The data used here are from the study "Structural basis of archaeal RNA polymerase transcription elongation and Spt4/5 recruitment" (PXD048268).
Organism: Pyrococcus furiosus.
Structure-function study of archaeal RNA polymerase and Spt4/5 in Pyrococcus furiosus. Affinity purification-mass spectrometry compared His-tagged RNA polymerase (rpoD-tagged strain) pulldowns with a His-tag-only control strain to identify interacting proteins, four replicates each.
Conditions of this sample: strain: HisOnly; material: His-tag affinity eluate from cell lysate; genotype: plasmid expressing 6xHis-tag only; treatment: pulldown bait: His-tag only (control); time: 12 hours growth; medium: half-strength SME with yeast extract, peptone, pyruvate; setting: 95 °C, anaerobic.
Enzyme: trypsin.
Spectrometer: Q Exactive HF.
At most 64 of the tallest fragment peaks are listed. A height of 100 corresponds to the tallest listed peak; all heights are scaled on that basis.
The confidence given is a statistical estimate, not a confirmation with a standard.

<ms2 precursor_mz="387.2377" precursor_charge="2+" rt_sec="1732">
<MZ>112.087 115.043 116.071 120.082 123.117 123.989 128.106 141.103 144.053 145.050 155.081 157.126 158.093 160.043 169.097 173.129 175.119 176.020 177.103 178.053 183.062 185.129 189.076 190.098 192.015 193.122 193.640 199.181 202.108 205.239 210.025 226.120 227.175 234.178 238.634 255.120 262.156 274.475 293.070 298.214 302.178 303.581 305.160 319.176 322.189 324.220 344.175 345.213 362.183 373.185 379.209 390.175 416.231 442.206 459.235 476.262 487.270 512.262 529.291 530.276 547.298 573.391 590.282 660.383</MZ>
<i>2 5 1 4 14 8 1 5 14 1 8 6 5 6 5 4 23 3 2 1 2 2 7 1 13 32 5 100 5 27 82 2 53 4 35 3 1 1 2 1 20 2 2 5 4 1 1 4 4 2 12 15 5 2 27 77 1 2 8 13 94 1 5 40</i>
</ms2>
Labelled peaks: 112.087 imm R-NH3, 120.082 imm F, 141.103 internal AP-CO, 155.081 internal PG, 158.093 y1-NH3, 169.097 internal AP, 175.119 y1, 185.129 internal LA, 199.181 a2, 226.120 internal APG, 227.175 b2, 238.634 y4^2, 298.214 b3, 305.160 y2-NH3, 322.189 y2, 362.183 y3-NH3, 373.185 internal APGF, 379.209 y3, 459.235 y4-NH3, 476.262 y4, 530.276 y5-NH3, 547.298 y5, 660.383 y6
Peptide call: ILAPGFR
ID confidence: 99%
Could also be: none found
Formula: C37H60N10O8; Calculated mass: 772.4596 Da; Share of listed intensity explained: 62%; Bonds covered: 6 of 6; Organism: Pyrococcus furiosus; Measured neutral mass: 772.461 Da